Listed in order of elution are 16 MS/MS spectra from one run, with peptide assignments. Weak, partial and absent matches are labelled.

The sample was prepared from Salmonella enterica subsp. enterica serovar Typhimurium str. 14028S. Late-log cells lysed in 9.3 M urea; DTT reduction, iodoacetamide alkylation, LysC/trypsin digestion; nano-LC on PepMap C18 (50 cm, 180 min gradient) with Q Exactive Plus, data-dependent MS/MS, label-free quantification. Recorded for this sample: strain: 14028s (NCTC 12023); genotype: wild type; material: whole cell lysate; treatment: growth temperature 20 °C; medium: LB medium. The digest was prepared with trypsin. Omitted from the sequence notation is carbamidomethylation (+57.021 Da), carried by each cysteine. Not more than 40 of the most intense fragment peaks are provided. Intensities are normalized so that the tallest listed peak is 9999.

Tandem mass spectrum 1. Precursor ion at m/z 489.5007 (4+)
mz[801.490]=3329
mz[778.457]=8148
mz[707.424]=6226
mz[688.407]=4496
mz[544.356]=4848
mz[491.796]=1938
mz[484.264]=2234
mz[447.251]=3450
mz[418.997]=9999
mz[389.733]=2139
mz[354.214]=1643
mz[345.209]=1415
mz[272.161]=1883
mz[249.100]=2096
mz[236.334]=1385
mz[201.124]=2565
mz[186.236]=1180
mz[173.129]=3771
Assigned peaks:
y4: 544.356
y6: 688.407
y7: 801.490
y9-NH3++: 491.796
Plausible peptides:
  AADSCHVSQPTLSGQIRK (confidence 60%)
  something unlisted (confidence 40%)

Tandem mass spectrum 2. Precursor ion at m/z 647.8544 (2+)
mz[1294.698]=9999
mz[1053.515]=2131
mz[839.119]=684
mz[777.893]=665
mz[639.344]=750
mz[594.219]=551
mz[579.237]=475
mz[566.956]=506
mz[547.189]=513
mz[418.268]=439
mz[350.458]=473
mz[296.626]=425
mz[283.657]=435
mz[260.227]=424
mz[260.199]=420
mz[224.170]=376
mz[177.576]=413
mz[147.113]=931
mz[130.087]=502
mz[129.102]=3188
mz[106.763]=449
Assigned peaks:
precursor: 1294.698
y1-H2O: 129.102
y9: 1053.515
y1: 147.113
precursor-NH3++: 639.344
y1-NH3: 130.087
y4: 418.268
y2: 260.199
Plausible peptides:
  KLNETYQSALK (confidence 45%)
  KLNETYQSAIK (confidence 45%)
Mass alone cannot separate the I and L versions.

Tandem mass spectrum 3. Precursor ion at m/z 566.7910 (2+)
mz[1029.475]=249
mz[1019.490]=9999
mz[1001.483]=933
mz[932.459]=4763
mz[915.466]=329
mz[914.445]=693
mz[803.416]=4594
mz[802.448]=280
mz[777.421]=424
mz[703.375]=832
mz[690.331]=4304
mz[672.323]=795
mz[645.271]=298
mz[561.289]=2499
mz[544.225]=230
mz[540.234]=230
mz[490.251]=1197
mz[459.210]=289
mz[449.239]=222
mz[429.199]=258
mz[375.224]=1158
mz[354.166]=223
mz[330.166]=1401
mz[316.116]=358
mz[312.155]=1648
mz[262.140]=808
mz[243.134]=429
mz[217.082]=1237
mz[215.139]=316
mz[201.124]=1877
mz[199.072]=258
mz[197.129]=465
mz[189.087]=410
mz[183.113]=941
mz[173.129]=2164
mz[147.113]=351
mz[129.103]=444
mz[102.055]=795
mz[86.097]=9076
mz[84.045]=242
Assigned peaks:
y9: 1019.490
imm L/I: 86.097
y8: 932.459
y7: 803.416
y6: 690.331
y5: 561.289
a2: 173.129
b2: 201.124
b3-H2O: 312.155
b3: 330.166
int SE: 217.082
y4: 490.251
y3: 375.224
b2-H2O: 183.113
y9-H2O: 1001.483
y2: 262.140
imm E: 102.055
y6-H2O: 672.323
y8-H2O: 914.445
y1-H2O: 129.103
int EI: 243.134
int SE-CO: 189.087
int EAD: 316.116
y1: 147.113
int EI-CO: 215.139
int SEIE: 459.210
int SE-H2O: 199.072
int IEAD: 429.199
imm E-H2O: 84.045
Plausible peptides:
  ISEIEADLDK (confidence 99%)
Chemical formula: C48H81N11O20 | Monoisotopic mass: 1131.5659 Da | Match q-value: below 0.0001

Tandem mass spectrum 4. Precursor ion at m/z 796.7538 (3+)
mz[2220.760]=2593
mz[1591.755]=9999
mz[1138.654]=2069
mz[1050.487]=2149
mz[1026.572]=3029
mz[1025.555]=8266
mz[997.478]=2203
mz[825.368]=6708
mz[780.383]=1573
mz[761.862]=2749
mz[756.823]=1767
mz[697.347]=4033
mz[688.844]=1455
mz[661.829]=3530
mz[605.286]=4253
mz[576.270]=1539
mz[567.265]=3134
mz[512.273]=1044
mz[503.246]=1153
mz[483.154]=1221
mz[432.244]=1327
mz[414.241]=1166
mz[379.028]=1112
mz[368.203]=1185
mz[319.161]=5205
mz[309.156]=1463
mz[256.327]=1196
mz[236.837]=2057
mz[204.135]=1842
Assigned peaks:
y9: 1025.555
b8: 825.368
b11-H2O++: 567.265
b10: 1050.487
y10: 1138.654
b11++: 576.270
y7++: 414.241
y4: 512.273
Plausible peptides:
  HESGVVTDPQTVLPTTTLHEVK (confidence 90%)
Chemical formula: C104H170N28O36 | Monoisotopic mass: 2387.2333 Da | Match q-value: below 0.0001

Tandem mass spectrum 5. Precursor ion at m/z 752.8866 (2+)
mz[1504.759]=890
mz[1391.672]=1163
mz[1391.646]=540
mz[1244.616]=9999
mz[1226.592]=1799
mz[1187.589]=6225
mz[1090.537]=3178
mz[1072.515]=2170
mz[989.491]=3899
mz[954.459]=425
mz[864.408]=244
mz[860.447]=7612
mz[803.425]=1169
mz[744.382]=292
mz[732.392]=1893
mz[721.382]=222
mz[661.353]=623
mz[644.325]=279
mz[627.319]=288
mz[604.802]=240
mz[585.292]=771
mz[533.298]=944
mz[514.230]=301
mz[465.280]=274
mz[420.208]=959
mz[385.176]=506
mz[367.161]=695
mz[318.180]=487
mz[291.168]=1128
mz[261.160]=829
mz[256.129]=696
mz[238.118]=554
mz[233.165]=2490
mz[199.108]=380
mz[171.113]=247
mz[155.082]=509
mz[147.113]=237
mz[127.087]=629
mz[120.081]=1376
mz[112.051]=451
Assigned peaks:
y13: 1244.616
y9: 860.447
y12: 1187.589
y10: 989.491
y11: 1090.537
a2: 233.165
y11-H2O: 1072.515
y7: 732.392
y13-H2O: 1226.592
imm F: 120.081
y8: 803.425
y14: 1391.672
y3: 291.168
y4: 420.208
y5: 533.298
precursor: 1504.759
b2: 261.160
y12-H2O++: 585.292
int GPT: 256.129
int GP-CO: 127.087
y6: 661.353
int GPT-H2O: 238.118
int GP: 155.082
b3: 318.180
b10-H2O: 954.459
int PT: 199.108
precursor-NH3++: 744.382
b6-H2O: 627.319
y6-NH3: 644.325
int PT-CO: 171.113
y1: 147.113
Plausible peptides:
  IFGPTEGAAQLEGSK (confidence 99%)
Chemical formula: C66H105N17O23 | Monoisotopic mass: 1503.7569 Da | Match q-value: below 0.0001

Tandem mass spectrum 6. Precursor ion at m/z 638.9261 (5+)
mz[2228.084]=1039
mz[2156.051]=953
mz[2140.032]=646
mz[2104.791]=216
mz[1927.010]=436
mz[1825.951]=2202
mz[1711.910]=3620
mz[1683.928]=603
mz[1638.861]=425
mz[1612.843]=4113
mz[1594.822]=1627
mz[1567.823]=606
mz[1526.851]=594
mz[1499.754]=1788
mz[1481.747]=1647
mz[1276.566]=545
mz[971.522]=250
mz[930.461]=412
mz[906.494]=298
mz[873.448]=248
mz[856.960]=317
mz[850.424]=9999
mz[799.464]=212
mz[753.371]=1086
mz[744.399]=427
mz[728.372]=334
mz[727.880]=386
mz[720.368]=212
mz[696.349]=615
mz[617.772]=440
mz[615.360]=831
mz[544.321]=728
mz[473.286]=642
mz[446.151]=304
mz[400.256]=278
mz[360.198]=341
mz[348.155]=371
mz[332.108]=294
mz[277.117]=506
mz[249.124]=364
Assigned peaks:
y8: 850.424
b14: 1612.843
b15: 1711.910
b16: 1825.951
b13: 1499.754
b13-H2O: 1481.747
b14-H2O: 1594.822
y7: 753.371
b20: 2228.084
b19-NH3: 2140.032
y6: 696.349
b17: 1927.010
int NTDD: 446.151
int TDD: 332.108
b4: 400.256
Plausible peptides:
  SAKLPHDRYQTTTIVNTDDAIPGSGMFVR (confidence 90%)
Chemical formula: C138H220N40O45S | Monoisotopic mass: 3189.5877 Da | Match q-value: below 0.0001

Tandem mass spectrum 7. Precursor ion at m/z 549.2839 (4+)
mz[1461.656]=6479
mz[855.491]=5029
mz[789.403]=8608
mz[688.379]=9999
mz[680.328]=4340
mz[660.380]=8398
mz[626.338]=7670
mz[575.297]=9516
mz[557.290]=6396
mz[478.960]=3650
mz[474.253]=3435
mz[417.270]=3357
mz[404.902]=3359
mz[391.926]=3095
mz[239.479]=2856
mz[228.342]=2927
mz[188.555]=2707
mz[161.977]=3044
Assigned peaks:
b6: 688.379
b5: 575.297
y6: 789.403
y5: 626.338
b5-H2O: 557.290
y12++: 680.328
b4: 474.253
Plausible peptides:
  RSVMTLFSGPTDIYSHQVR (confidence 90%)
Chemical formula: C96H152N28O29S | Monoisotopic mass: 2193.1001 Da | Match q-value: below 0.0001

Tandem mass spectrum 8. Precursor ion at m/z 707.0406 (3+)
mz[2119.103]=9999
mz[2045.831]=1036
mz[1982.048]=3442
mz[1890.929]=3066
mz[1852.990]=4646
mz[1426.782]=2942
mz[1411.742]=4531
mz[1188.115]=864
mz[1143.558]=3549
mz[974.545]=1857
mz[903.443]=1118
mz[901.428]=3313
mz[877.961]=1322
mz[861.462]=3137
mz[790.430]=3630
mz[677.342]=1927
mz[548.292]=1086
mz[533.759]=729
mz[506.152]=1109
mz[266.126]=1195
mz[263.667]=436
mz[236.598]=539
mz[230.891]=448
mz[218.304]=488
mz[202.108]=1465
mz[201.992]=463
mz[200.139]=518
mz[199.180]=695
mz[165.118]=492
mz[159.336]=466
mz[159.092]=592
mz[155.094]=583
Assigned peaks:
precursor: 2119.103
y17: 1982.048
y12: 1426.782
y15++: 877.961
b2: 266.126
y4: 548.292
Plausible peptides:
  HQVVNDLPLGRNIDEMLR (confidence 90%)
Chemical formula: C90H151N29O28S | Monoisotopic mass: 2118.1004 Da | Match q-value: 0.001

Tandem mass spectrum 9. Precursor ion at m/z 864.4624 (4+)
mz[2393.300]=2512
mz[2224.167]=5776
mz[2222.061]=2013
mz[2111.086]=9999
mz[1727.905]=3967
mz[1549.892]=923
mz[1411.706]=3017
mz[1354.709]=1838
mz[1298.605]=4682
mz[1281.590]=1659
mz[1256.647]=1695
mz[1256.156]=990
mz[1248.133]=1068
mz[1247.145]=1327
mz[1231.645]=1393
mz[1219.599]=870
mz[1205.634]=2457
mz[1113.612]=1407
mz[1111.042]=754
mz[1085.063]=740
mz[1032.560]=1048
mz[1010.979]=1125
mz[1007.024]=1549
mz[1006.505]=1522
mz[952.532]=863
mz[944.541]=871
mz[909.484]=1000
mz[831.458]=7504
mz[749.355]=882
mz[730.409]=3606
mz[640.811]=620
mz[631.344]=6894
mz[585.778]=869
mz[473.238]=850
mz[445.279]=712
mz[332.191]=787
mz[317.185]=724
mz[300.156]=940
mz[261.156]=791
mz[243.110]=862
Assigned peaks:
b20: 2111.086
y8: 831.458
y6: 631.344
b21: 2224.167
y7: 730.409
b14-NH3: 1411.706
b23++: 1205.634
b26-NH3++: 1354.709
b24++ 13C: 1256.647
b19++: 1006.505
y21++: 1113.612
y12: 1231.645
b24-H2O++: 1247.145
b24++: 1256.156
int IGE: 300.156
y9: 944.541
b5: 473.238
y2: 261.156
y3: 332.191
y4: 445.279
Plausible peptides:
  GSSLQQGFQKPAQAVNRDVVIGETITVGELANK (confidence 90%)
Chemical formula: C149H248N44O50 | Monoisotopic mass: 3453.8216 Da | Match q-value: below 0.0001

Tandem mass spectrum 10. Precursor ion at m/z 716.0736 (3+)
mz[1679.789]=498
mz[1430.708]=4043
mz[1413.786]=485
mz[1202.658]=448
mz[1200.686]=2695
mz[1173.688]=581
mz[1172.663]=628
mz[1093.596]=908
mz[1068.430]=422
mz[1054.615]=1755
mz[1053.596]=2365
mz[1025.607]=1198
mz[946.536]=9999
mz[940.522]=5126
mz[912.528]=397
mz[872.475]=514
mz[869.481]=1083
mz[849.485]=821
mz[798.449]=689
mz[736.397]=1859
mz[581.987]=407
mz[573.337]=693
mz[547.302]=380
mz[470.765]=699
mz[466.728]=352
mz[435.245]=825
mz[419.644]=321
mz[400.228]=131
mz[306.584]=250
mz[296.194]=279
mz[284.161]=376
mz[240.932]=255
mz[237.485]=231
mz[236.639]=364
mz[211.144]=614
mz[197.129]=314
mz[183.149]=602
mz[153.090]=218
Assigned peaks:
y9: 946.536
b9: 940.522
b11: 1200.686
b10: 1053.596
y7: 736.397
a10: 1025.607
b8: 869.481
y10: 1093.596
b8++: 435.245
y8: 849.485
b9++: 470.765
y6: 573.337
b7: 798.449
int PL: 211.144
int PL-CO: 183.149
a9: 912.528
y10++: 547.302
Plausible peptides:
  IRDQLTAAALFPLYVNAAAK (confidence 90%)
Chemical formula: C99H160N26O27 | Monoisotopic mass: 2145.1946 Da | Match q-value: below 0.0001

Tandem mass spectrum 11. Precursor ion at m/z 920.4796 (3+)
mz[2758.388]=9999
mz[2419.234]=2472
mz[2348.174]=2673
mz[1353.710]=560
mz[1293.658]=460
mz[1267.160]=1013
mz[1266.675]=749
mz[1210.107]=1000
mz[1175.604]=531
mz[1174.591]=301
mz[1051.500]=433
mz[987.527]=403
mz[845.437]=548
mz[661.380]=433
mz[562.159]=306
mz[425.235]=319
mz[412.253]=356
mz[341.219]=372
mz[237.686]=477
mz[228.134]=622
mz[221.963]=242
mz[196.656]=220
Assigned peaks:
y21: 2348.174
y22: 2419.234
y22++: 1210.107
y23++: 1266.675
b3: 228.134
b14: 1353.710
y11: 1293.658
y9: 1051.500
b4: 341.219
b5: 412.253
y7++: 425.235
y21++: 1174.591
Plausible peptides:
  GAVLASEQALREAGIELSDFVRGNEK (confidence 90%)
Chemical formula: C118H195N35O41 | Monoisotopic mass: 2758.4250 Da | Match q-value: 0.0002

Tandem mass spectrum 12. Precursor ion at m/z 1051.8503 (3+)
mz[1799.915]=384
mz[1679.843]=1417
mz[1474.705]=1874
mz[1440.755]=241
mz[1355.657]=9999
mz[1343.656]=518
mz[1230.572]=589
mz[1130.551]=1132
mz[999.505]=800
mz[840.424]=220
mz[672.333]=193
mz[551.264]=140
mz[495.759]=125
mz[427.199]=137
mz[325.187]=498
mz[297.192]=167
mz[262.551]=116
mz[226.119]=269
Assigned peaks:
y11: 1355.657
b14: 1474.705
y14: 1679.843
y9: 1130.551
y8: 999.505
b12: 1230.572
b13: 1343.656
int PNI: 325.187
int PQ: 226.119
y14++: 840.424
b13++: 672.333
b11++: 551.264
Plausible peptides:
  IAATMDNAQKGEIMPNIPQMSAFWYAVR (confidence 90%)
Chemical formula: C140H217N37O40S3 | Monoisotopic mass: 3152.5246 Da | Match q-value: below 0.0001

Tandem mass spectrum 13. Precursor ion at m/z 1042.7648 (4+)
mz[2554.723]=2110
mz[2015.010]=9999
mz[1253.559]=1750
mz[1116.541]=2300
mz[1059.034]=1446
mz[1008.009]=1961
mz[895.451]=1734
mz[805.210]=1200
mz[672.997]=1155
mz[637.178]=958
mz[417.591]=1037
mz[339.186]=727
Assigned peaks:
y20: 2015.010
y20++: 1008.009
b10: 1253.559
y17++: 895.451
Plausible peptides:
  LMEMAERFNMPIITFIDTPGAYPGVGAEERGQSEAIAR (confidence 60%)
  something unlisted (confidence 40%)

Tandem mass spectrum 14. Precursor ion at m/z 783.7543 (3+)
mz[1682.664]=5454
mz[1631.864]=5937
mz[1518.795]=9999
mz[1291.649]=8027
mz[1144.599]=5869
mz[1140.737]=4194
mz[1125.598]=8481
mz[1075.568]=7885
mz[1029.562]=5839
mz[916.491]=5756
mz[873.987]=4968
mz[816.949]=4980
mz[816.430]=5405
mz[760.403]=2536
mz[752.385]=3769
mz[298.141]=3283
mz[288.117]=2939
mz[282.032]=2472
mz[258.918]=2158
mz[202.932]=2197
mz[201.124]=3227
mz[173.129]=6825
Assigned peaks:
y13: 1518.795
y20++: 1125.598
y11: 1291.649
a2: 173.129
y14: 1631.864
y10: 1144.599
y9: 1029.562
y8: 916.491
y14++: 816.430
b3-H2O: 298.141
b2: 201.124
int TDA: 288.117
Plausible peptides:
  VTDAAFIINLFDLGGEQRLEK (confidence 90%)
Chemical formula: C106H169N27O33 | Monoisotopic mass: 2348.2376 Da | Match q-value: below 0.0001

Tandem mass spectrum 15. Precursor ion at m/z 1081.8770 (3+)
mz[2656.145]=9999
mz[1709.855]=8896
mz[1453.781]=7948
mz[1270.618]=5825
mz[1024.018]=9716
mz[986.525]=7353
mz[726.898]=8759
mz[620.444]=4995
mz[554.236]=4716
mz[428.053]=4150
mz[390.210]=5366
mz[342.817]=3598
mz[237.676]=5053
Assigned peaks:
y16: 1709.855
y14++: 726.898
y9: 986.525
y3: 390.210
int PCPQA: 554.236
Plausible peptides:
  TVGTVSMDMLAVDLTPCPQAGIGTPVELWGK (confidence 60%)
  something unlisted (confidence 40%)

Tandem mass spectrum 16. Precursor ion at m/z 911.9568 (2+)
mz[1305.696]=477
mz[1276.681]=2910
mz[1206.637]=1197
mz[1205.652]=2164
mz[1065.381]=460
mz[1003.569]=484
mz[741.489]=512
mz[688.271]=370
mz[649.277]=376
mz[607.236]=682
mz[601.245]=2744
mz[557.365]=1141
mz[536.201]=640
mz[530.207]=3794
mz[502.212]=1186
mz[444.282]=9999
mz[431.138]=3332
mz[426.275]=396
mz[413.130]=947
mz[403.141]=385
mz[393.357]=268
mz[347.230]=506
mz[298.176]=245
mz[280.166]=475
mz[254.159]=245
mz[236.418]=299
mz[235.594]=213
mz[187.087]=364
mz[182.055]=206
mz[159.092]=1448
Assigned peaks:
y4: 444.282
y12: 1276.681
y11: 1205.652
imm W: 159.092
y5: 557.365
y7: 741.489
y3: 347.230
y9: 1003.569
int IPS-H2O: 280.166
y4-H2O: 426.275
int IPS: 298.176
Plausible peptides:
  CTWVASDFDALIPSLK (confidence 90%)
Chemical formula: C83H127N19O25S | Monoisotopic mass: 1821.8971 Da | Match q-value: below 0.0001